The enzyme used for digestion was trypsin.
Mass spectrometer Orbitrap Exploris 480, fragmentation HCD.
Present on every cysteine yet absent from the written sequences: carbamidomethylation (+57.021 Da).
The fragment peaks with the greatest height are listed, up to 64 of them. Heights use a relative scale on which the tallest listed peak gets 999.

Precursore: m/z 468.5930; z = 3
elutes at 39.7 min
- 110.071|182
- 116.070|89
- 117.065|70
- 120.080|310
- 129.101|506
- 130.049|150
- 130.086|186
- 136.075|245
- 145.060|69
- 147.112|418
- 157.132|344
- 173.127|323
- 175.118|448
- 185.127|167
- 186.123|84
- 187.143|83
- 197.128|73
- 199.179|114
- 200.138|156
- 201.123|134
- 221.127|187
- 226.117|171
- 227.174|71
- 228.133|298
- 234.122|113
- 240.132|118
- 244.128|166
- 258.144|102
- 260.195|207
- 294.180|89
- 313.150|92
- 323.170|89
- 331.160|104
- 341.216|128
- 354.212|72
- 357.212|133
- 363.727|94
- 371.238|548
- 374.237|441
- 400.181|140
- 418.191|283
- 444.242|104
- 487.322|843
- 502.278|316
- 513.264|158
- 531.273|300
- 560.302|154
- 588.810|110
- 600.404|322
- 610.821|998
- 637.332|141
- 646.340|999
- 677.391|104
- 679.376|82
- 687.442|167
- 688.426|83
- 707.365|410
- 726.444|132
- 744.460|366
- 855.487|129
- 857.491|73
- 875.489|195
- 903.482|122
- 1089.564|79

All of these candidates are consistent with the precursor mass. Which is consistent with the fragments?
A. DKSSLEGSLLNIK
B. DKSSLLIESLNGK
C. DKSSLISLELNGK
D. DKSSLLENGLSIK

A
Ion types: b and y; matched: 11 for A, 5 for B, 6 for C and 6 for D.

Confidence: 0.99
Assigned peaks: y1-H2O 129.101; y1-NH3 130.086; y1 147.112; b2-H2O 226.117; int(GSL-H2O) 240.132; b2 244.128; int(GSL) 258.144; y2 260.195; b3-H2O 313.150; b3 331.160; int(LLN) 341.216; y3-NH3 357.212; y7-H2O++ 363.727; y3 374.237; b4-H2O 400.181; b4 418.191; y4 487.322; b5-H2O 513.264; b5 531.273; y5 600.404; y6 687.442; y7-H2O 726.444; y7 744.460; y8-H2O 855.487